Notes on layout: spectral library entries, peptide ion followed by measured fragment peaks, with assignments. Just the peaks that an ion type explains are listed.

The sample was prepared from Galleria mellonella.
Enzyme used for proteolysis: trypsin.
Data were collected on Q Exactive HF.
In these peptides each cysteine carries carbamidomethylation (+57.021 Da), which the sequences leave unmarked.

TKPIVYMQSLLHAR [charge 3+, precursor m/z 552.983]
230.151 39 b(2)
246.156 22 y(2)
310.214 52 PIV internal
383.215 42 y(3)
496.302 56 y(4)
609.389 24 y(5)
696.413 89 y(6)
824.472 72 y(7)
955.519 88 y(8)
1118.587 100 y(9)
1217.646 71 y(10)
Chance of being right: 99%

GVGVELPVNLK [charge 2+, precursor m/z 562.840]
200.140 8 NL-CO internal
201.124 16 VE-CO internal
211.145 11 LP internal
214.119 30 b(3)
228.135 9 NL internal
229.119 7 VE internal
260.197 5 y(2)
285.683 6 y(5)++
286.141 13 GVE internal
311.173 32 PVN internal
357.215 10 y(3)-NH3
374.243 22 y(3)
385.209 5 VGVE internal
424.257 18 LPVN internal
473.309 6 y(4)
553.336 7 y(5)-NH3
570.364 100 y(5)
683.449 26 y(6)
794.478 13 y(7)-H2O
812.488 51 y(7)
968.580 23 y(9)
Chance of being right: 99%

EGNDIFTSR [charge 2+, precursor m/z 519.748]
245.125 7 y(2)-NH3
262.151 10 y(2)
283.104 31 b(3)-H2O
346.174 3 y(3)-NH3
363.199 35 y(3)
398.131 37 b(4)-H2O
416.140 3 b(4)
492.259 7 y(4)-H2O
493.244 6 y(4)-NH3
510.268 100 y(4)
623.352 27 y(5)
738.380 16 y(6)
852.417 6 y(7)
909.438 6 y(8)
Chance of being right: 99%